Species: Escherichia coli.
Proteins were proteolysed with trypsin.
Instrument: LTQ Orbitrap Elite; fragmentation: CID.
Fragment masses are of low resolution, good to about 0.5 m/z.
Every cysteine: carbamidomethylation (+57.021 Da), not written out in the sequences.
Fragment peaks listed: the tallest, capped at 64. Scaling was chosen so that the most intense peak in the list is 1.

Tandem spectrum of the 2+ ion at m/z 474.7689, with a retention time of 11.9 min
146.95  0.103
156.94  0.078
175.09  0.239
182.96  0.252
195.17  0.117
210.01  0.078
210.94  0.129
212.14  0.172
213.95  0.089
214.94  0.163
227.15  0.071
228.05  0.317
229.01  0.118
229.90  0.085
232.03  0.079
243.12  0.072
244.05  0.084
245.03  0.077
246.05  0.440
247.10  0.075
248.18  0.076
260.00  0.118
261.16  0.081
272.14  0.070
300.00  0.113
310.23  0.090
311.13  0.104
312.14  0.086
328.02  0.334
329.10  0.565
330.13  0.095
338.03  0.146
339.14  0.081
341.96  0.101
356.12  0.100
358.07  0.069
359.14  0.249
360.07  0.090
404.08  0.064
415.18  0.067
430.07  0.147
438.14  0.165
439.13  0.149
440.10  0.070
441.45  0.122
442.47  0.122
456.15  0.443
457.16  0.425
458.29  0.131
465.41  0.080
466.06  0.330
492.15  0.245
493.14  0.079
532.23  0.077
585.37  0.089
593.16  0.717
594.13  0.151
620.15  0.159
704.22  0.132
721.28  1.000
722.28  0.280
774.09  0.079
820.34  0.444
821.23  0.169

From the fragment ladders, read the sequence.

In neutral form, the 2+ precursor at m/z 474.7689 has a mass of 947.523 Da.

y series from the C-terminal end, starting value H2O + H+ (19.018):
y1 175.09: +156.07 = R
y2 232.03: +56.94 = G
y3 329.10: +97.07 = P
y4 492.15: +163.05 = Y
y5 593.16: +101.01 = T
y6 721.28: +128.12 = K/Q
y7 820.34: +99.06 = V
The gap from the last y ion to the whole peptide (MH+) is 128.19, which corresponds to K/Q

b-ion ladder, read starting at the N-terminus, from a single proton (1.007):
b2 228.05: +227.04 = a gap, perhaps A + R, or K/Q + V, or L/I + N
b3 356.12: +128.07 = K/Q
b5 620.15: +264.03 = a gap, perhaps T + Y
Whole peptide (MH+, less water) minus the last b ion: 310.37 = a gap, perhaps F + Y, or M(+15.99) + Y

The peptide assignment is KVQTYPGR, for which the calculated mass is 947.519 Da. Telling K from Q takes more than these masses.

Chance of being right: 99%
Annotation:
- y_1, 175.09
- y_2, 232.03
- y_3, 329.10
- y_4, 492.15
- y_5, 593.16
- y_6, 721.28
- y_7, 820.34
- b_2, 228.05
- b_3, 356.12
- b_5, 620.15
- y_1-H2O, 156.94
- y_2-H2O, 213.95
- y_3-H2O, 311.13
- y_6-NH3, 704.22
- b_2-H2O, 210.01
- b_3-H2O, 338.03
- a_3, 328.02
- precursor-H2O++, 466.06
- y_4 isotope, 493.14
- y_5 isotope, 594.13
- y_6 isotope, 722.28
- y_7 isotope, 821.23